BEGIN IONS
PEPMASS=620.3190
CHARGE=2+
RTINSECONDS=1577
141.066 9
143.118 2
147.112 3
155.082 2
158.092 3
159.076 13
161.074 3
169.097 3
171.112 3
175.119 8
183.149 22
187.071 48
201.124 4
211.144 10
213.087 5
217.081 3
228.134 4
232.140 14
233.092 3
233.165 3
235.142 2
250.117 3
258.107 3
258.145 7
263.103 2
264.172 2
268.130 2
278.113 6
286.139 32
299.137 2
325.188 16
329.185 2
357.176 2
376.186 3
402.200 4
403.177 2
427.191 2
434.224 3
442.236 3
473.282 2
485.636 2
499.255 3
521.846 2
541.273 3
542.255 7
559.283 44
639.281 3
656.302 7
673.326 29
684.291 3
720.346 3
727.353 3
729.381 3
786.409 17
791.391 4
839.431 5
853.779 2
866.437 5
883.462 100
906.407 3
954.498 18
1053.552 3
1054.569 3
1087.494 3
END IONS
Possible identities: {"GEVAPLNPTEGR": 0.99}
PTMs: none
Chemical formula: C52H86N16O19
Monoisotopic mass: 1238.6255 Da
Share of listed intensity explained: 78%
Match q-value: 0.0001
Protein's organism: Madurella mycetomatis
Observed mass: 1238.623 Da
Order taken from the database: G1-E2, P8-E10
Fragment annotation:
  143.118 VA-CO internal
  158.092 y1-NH3+
  159.076 a2+
  169.097 AP internal
  171.112 VA internal
  175.119 y1+
  183.149 PL-CO internal
  187.071 b2+
  211.144 PL internal
  228.134 LN internal
  232.140 y2+
  258.145 a3+
  268.130 b3-H2O+
  286.139 b3+
  325.188 PLN internal
  357.176 b4+
  442.236 y8++
  541.273 y5-H2O+
  542.255 y5-NH3+
  559.283 y5+
  656.302 y6-NH3+
  673.326 y6+
  786.409 y7+
  866.437 y8-NH3+
  883.462 y8+
  954.498 y9+

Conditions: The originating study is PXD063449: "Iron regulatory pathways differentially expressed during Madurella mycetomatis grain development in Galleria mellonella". The sample analysed here came from Madurella mycetomatis. Conditions of this sample: strain: MM55; material: mycelia; treatment: iron limitation; time: 7 days; medium: iron-deplete yeast nitrogen base with glucose and glutamine, pH 6.5; extract: SDS lysate, FASP tryptic digest. Peptides were produced with trypsin as the protease. The fragmentation method was HCD, and the measurements were made on Q Exactive.